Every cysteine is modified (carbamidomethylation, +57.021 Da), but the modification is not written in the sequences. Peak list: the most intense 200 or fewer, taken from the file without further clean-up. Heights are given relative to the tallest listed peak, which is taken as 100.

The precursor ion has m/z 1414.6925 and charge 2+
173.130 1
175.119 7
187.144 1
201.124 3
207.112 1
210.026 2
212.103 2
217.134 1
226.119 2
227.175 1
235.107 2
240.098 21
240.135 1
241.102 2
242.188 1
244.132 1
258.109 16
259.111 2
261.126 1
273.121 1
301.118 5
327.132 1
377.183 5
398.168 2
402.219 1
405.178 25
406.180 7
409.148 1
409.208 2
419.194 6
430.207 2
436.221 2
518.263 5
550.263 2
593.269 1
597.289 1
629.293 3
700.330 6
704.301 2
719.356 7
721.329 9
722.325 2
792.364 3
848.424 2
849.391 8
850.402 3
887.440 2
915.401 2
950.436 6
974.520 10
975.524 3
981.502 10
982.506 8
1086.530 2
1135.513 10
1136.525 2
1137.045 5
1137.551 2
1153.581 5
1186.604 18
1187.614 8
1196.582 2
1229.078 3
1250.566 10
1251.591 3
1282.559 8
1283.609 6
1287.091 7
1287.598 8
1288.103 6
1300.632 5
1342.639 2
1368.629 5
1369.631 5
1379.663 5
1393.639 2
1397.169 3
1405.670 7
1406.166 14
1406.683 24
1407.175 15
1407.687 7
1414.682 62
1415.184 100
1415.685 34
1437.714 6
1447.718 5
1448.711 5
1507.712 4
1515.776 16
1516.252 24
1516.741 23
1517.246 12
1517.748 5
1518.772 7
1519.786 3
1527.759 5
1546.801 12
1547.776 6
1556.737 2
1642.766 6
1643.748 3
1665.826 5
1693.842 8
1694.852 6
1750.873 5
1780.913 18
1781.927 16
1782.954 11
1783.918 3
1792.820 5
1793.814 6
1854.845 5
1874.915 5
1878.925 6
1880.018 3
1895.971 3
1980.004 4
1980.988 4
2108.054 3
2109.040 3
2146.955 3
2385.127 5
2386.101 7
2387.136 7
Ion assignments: y(3) at 436.22; y(4) at 550.26; y(6) at 721.33; y(7) at 792.36; y(8) at 849.39; y(9) at 950.44; y(11) at 1135.51; y(15) at 1642.77; y(17) at 1854.85; b(3) at 226.12; b(5) at 430.21; b(9) at 974.52; b(11) at 1186.60; b(12) at 1300.63; b(13) at 1447.72; b(14) at 1546.80; b(15) at 1693.84; b(16) at 1750.87; b(17) at 1878.93; b(18) at 1980.00; b(20) at 2108.05; y(2)-17 at 201.12; y(3)-17 at 419.19; y(6)-17 at 704.30; b(12)-17 at 1283.61; b(18)-18^2 at 981.50; prec-18^2 at 1405.67; prec-17^2 at 1406.17; prec^2 at 1414.68; internal PDN at 327.13; y(6) isotope at 722.33; y(8) isotope at 850.40; b(9) isotope at 975.52; y(11) isotope at 1136.53; b(11) isotope at 1187.61; prec^2 isotope at 1415.18; prec^2 2nd isotope at 1415.69; b(13) isotope at 1448.71; b(15) isotope at 1694.85
Possible identities:
1) AGPFGQLFRPDNFVFGQTGAGNNW[Dioxidation]AK, probability 0.90
Mods: dioxidation on W24 | Chemical formula: C129H182N36O37 | Precursor mass error: +8.4 ppm | Explained intensity: 45% | Observed mass: 2827.370 Da

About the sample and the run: Peptides were generated by digestion with trypsin. Spectra from Q Exactive.